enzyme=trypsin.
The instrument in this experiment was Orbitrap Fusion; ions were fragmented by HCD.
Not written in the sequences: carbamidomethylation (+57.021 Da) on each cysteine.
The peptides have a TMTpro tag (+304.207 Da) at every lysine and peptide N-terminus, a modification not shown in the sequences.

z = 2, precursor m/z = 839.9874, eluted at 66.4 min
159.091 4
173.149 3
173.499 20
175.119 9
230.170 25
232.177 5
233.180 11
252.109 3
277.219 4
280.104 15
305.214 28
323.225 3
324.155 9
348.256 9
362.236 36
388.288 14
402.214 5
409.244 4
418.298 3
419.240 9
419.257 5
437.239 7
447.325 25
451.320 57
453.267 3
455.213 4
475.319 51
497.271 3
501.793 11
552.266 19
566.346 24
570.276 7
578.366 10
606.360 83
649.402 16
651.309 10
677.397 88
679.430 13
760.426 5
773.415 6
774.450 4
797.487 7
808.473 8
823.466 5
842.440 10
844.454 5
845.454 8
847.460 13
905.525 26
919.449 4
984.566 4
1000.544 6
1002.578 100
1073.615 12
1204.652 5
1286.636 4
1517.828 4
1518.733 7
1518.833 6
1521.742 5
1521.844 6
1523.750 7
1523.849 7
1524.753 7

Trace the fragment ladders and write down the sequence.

The precursor sits at m/z 839.9874 with charge 2+, so the neutral mass is 1677.960 Da.

Stepping through the y ions from the C-terminus, beginning from water plus a proton (19.018):
y1 451.320: +432.302 = K(+304.21)
y2 566.346: +115.026 = D
y3 679.430: +113.084 = L/I
y4 808.473: +129.043 = E
y5 905.525: +97.052 = P
y6 1002.578: +97.053 = P
y7 1073.615: +71.037 = A
y8 1204.652: +131.037 = M
MH+ - last y ion: 474.32 = a gap that fits A + V, or G + L/I, after taking off the terminal +304.21 (order open)

b ladder as read from the N-terminus, with a proton (1.007) as the base:
b1 362.236: +361.229 = G with the terminal +304.21
b2 475.319: +113.083 = L/I
b3 606.360: +131.041 = M
b4 677.397: +71.037 = A
b5 774.450: +97.053 = P
b7 1000.544: +226.094 = a gap that fits E + P (order open)
Last b ion to MH+ minus water: 660.41 = unidentified residues

Peptide match GIMAPPEIDK; calc. mass 1677.962 Da. Note that the steps do not separate L from I.

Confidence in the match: almost certain, 99%
Assignments:
305.21 → tag ion
324.16 → internal-PPE
362.24 → b1
437.24 → internal-PPEI
447.33 → a2
451.32 → y1
453.27 → y5^2
455.21 → internal-PEID
475.32 → b2
501.79 → y6^2
552.27 → internal-PPEID
566.35 → y2
578.37 → a3
606.36 → b3
649.40 → a4
677.40 → b4
679.43 → y3
774.45 → b5
808.47 → y4
905.53 → y5
984.57 → y6-H2O
1000.54 → b7
1002.58 → y6
1073.62 → y7
1204.65 → y8